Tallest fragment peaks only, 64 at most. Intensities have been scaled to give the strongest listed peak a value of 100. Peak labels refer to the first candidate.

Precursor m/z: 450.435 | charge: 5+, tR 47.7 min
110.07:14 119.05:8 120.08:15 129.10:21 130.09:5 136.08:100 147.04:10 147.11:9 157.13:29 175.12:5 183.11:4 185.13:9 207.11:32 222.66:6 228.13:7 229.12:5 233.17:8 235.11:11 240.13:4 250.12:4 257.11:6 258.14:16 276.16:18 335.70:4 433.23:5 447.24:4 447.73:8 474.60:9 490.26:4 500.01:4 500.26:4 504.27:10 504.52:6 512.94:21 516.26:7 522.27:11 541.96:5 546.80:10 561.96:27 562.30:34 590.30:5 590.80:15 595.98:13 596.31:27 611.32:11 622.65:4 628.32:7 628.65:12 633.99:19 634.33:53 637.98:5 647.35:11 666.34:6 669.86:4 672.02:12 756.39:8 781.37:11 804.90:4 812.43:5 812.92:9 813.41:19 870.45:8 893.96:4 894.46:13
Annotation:
110.07: H immonium
120.08: F immonium
129.10: y1-H2O
130.09: y1-NH3
136.08: Y immonium
147.11: y1
157.13: internal-AL-CO
185.13: internal-AL
207.11: a2
228.13: internal-LN
229.12: internal-ID
235.11: b2
258.14: y2-H2O
276.16: y2
447.73: y7 2+
516.26: y8 2+
541.96: y13 3+
596.31: y14 3+
634.33: y15 3+
666.34: y5
669.86: y11 2+
672.02: y16 3+
781.37: y6
812.43: y13 2+
893.96: y14 2+
894.46: y7
Match: YALNYQ(deam)RPPLHIDKFDEK
Match probability: 90%
Modified residues: deamidation on Q6
Elemental formula: C104H154N26O30
Share of listed intensity explained: 55%
Bonds covered: 11 of 17
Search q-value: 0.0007
From protein: Mitotic chromosome and X-chromosome-associated protein mix-1 (mix-1, Q09591)
Position in protein: 507-524
Precursor neutral mass: 2247.139 Da
Order taken from the database: Y1-A2, Q6-R7, P8-L10, K14-D16

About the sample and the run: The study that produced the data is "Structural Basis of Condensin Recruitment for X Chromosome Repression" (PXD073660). Species of origin: Caenorhabditis elegans. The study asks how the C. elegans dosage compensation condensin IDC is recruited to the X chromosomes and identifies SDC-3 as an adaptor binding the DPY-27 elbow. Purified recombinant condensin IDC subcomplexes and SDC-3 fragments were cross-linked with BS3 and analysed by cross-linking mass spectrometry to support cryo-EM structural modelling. Experimental condition: treatment: BS3 cross-linking; dose: 0.5 mM BS3; extract: in-gel trypsin digest of cross-linked bands. Digestion protease: trypsin. Instrument | Orbitrap Ascend.